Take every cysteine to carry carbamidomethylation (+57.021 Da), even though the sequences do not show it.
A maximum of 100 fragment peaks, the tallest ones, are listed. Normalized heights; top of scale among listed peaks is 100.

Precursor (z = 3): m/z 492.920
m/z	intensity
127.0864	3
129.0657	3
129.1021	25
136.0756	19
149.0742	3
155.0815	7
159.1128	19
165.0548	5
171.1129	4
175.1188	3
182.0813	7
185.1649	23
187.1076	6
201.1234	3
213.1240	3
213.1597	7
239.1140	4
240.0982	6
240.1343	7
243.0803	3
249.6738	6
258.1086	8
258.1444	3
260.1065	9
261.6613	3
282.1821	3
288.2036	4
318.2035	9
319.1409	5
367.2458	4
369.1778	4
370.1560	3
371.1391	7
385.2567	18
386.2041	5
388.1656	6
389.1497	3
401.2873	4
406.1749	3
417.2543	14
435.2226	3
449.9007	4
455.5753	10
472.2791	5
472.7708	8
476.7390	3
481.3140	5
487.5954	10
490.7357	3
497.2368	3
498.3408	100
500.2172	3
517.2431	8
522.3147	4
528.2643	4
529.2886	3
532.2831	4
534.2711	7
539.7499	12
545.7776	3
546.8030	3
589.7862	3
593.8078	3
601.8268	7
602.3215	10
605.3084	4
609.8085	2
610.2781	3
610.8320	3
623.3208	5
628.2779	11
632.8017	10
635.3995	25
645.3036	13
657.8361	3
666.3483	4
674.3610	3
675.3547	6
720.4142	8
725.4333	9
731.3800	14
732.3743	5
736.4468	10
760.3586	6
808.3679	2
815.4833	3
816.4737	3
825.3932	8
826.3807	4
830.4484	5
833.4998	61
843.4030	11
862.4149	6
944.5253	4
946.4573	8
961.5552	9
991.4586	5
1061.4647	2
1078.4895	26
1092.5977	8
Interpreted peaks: [(182.08, "y1"), (319.14, "y2"), (406.17, "y3"), (862.41, "y7"), (991.46, "y8"), (1078.49, "y9"), (539.75, "y9++"), (632.80, "y11++"), (213.16, "b2"), (388.17, "y3-H2O"), (1061.46, "y9-NH3"), (282.18, "b3-H2O"), (185.16, "a2"), (136.08, "imm(Y)")]
Leading candidate: VLSVSENSRVSHY [very strong]
Modifications: none
Elemental formula: C63H101N19O22
Calculated mass: 1475.7369 Da
Matched intensity: 16%
Cleavages seen: 7 of 12

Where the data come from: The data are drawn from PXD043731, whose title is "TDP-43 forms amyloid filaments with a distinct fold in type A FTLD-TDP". The sample was taken from Homo sapiens. Proteins were subjected to digestion with chymotrypsin. Instrument: Orbitrap Eclipse (fragmentation by HCD).